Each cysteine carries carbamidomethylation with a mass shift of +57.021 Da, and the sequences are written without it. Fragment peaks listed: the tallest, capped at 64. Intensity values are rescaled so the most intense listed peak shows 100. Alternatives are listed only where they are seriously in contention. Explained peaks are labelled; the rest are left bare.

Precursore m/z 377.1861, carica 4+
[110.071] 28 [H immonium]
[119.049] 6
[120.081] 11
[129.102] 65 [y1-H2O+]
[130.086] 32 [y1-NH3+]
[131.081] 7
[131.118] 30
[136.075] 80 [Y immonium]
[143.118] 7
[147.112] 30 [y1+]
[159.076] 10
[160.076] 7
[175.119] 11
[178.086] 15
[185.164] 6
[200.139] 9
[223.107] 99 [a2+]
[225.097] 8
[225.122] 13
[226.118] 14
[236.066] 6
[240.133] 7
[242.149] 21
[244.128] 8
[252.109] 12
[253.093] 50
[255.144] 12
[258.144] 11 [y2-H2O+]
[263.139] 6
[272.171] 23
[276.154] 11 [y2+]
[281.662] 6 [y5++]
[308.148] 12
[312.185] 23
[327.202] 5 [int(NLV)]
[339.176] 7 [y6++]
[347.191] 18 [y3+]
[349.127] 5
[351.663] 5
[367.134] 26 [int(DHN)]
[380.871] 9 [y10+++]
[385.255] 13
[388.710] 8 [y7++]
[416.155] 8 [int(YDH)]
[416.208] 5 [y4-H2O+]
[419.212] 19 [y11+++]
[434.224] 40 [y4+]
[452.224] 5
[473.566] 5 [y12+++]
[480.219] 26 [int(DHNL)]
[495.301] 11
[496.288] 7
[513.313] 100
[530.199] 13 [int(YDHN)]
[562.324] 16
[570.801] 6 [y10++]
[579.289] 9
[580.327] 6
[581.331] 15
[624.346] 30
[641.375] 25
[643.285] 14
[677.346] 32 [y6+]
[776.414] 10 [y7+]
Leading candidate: SYDHNLVDKSAEK
Reliability: high
Formula: C64H100N18O24; Calculated monoisotopic mass: 1504.7158 Da; Error: -0.3 ppm; Matched intensity: 50%; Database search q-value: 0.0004; Residues whose order the peaks leave open: H4-L6

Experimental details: Protease: trypsin. Fragmentation: HCD; instrument: Q Exactive.